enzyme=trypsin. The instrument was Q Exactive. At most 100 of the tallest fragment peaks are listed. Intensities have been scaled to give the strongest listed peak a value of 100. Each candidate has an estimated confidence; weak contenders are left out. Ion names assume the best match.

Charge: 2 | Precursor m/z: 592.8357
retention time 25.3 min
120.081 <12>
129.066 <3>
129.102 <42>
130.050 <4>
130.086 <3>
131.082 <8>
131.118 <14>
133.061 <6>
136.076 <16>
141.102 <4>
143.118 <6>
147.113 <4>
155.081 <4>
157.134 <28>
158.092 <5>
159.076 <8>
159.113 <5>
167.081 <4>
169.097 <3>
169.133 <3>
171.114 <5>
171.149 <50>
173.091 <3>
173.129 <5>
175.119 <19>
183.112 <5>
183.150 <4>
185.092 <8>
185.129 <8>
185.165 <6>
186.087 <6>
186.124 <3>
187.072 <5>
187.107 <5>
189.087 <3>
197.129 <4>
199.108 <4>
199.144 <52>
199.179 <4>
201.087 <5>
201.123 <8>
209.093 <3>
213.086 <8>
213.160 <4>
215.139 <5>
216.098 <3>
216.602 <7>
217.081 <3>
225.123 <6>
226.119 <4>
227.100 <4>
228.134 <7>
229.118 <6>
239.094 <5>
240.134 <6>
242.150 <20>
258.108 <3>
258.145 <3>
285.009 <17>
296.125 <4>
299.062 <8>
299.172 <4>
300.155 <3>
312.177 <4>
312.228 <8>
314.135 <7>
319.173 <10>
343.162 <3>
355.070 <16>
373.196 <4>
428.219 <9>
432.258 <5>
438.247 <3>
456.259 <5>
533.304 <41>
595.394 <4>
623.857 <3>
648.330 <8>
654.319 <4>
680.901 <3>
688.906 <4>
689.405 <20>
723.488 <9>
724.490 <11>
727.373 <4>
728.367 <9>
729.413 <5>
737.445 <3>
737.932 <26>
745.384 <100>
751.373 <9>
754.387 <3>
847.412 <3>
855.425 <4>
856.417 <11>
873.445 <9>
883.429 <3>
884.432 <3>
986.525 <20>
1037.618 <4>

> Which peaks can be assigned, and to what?
- 158.092: y1-NH3
- 171.149: a2
- 175.119: y1
- 199.144: b2
- 240.134: internal-IGS-H2O
- 258.145: internal-IGS
- 296.125: internal-PDT-H2O
- 312.228: b3
- 314.135: internal-PDT
- 319.173: y3
- 373.196: y7(2+)
- 428.219: y8-H2O(2+)
- 432.258: y4
- 533.304: y5
- 648.330: y6
- 727.373: y7-H2O
- 745.384: y7
- 855.425: y8-H2O
- 856.417: y8-NH3
- 873.445: y8
- 986.525: y9

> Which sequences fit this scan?
VVLQPDTIGSR
Certainty: 99%
Close rivals: none close

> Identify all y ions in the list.
y1, y3, y4, y5, y6, y7, y8 and y9.

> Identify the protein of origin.
Nucleolar protein 56 (AA0117_g1434, A0A177DYG9, Alternaria alternata), residues 19 to 29.

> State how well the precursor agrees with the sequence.
Compared with the calculated m/z (592.8353), the error amounts to +0.6 ppm.